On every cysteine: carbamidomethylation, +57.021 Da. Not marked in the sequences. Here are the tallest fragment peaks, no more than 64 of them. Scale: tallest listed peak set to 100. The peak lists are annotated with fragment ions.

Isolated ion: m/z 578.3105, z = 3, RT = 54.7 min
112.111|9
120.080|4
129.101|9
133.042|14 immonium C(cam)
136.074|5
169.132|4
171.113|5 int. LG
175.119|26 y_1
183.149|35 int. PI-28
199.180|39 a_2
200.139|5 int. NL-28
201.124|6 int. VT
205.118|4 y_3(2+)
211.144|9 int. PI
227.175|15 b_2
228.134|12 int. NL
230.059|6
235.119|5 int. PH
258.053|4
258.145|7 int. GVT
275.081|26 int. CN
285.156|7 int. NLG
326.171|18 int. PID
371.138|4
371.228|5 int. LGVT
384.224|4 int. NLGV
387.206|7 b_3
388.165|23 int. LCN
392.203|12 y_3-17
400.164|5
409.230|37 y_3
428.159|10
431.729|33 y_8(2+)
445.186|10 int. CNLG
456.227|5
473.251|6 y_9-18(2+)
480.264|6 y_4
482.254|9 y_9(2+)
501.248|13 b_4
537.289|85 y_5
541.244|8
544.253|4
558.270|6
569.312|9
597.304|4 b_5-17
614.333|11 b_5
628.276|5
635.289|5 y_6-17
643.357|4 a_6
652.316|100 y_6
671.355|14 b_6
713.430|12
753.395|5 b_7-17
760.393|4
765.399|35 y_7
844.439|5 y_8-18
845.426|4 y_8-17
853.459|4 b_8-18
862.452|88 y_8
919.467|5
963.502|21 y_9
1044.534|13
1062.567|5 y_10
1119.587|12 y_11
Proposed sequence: LLCNLGVTPIDGAPHR
Confidence: 99%
Molecular formula: C75H125N23O22S; Precursor mass error: +0.4 ppm; Matched intensity: 86%; Bonds covered: 13 of 15; Observed mass: 1731.910 Da; Residues whose order the peaks leave open: P14-H15

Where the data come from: Origin (species): Homo sapiens. Sample conditions: clinical group: histologically normal; time: adult; material: B cells; extract: basic reversed-phase peptide fractionation; method: basic reversed-phase fractionation, LTQ Orbitrap Elite; fraction: 02. For these spectra the fragmentation method was HCD.